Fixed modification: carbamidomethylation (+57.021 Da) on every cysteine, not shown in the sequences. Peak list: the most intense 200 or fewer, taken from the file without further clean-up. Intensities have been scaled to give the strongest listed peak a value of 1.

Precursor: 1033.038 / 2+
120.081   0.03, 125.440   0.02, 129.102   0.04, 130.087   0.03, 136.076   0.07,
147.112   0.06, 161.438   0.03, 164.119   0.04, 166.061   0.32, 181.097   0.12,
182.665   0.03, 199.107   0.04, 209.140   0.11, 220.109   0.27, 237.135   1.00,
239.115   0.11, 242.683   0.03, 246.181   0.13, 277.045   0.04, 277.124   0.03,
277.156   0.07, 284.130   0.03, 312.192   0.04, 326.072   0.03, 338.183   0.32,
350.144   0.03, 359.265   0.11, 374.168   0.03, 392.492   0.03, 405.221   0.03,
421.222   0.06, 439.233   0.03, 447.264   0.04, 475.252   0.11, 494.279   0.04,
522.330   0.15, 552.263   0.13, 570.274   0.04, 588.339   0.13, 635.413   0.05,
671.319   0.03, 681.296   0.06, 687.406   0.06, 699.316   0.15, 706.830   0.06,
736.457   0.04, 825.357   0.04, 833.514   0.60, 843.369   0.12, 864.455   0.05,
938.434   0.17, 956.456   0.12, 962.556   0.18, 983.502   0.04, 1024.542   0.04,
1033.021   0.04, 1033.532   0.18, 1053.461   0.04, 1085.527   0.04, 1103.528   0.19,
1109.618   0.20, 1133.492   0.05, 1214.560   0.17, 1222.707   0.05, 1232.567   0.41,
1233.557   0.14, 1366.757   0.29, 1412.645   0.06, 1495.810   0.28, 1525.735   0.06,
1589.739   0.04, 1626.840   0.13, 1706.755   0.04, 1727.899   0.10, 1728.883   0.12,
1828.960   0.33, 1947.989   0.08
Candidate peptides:
* VHTTMEGSLFEPTLYIVK 50%
* VHTTMEGSLFEPTLYLVK 50%
Matched peaks for the leading candidate: 120.08 (imm F); 129.10 (y1-H2O); 130.09 (y1-NH3); 136.08 (imm Y); 147.11 (y1); 181.10 (internal PT-H2O); 199.11 (internal PT); 209.14 (a2); 237.14 (b2); 239.12 (internal HT); 246.18 (y2); 277.16 (internal LY); 312.19 (internal PTL); 338.18 (b3); 359.27 (y3); 421.22 (b4-H2O); 439.23 (b4); 475.25 (internal PTLY); 522.33 (y4); 552.26 (b10(2+)); 570.27 (b5); 588.34 (internal PTLYI); 635.41 (y5); 671.32 (a6); 681.30 (b6-H2O); 687.41 (internal PTLYIV); 699.32 (b6); 706.83 (b13-H2O(2+)); 736.46 (y6); 825.36 (b8-H2O); 833.51 (y7); 843.37 (b8); 864.46 (y15(2+)); 938.43 (b9-H2O); 956.46 (b9); 962.56 (y8); 983.50 (y17(2+)); 1024.54 (precursor-NH3(2+)); 1085.53 (b10-H2O); 1103.53 (b10); 1109.62 (y9); 1214.56 (b11-H2O); 1222.71 (y10); 1232.57 (b11); 1366.76 (y12); 1412.65 (b13-H2O); 1495.81 (y13); 1525.74 (b14-H2O); 1626.84 (y14); 1727.90 (y15); 1828.96 (y16); 1947.99 (y17-H2O)

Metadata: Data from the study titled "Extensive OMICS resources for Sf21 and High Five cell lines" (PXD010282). The study's record names Spodoptera frugiperda and Trichoplusia ni. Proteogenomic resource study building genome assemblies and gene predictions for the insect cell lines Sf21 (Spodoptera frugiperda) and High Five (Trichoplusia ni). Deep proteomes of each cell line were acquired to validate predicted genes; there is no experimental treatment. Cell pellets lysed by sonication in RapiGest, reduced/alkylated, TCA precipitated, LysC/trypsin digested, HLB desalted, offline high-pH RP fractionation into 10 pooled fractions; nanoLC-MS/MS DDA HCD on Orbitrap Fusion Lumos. Sample conditions: strain: High Five; material: cells; extract: tryptic peptides, high pH reversed-phase prefractionated; method: MaxQuant Andromeda peak list, HCD FTMS. Proteolysis: trypsin. Processing: isotope clusters collapsed and converted to charge 1; other peaks left as measured.